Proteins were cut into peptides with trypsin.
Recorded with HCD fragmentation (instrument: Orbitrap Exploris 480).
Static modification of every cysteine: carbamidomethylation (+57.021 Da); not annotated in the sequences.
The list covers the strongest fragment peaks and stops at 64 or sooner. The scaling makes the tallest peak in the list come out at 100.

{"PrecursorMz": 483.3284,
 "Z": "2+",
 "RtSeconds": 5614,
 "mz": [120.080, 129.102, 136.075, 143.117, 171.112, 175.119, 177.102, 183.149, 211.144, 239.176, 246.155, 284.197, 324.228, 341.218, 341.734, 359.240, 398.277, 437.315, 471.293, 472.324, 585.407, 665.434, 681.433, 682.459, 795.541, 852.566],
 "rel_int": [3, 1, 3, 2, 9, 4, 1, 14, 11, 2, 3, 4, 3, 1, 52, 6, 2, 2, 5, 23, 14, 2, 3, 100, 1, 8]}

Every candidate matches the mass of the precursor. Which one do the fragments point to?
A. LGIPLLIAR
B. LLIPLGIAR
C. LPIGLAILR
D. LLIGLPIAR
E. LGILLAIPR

It is A, LGIPLLIAR. Matches among the b and y ions: 12 for A, 5 for B, 6 for C, 4 for D and 8 for E.

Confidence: 0.99
Annotation: 175.119 (y1), 246.155 (y2), 359.240 (y3), 472.324 (y4), 585.407 (y5), 682.459 (y6), 341.734 (y6^2), 795.541 (y7), 398.277 (y7^2), 852.566 (y8), 171.112 (b2), 284.197 (b3), 665.434 (y6-NH3), 143.117 (a2), 183.149 (internal IP-CO), 211.144 (internal IP), 324.228 (internal IPL)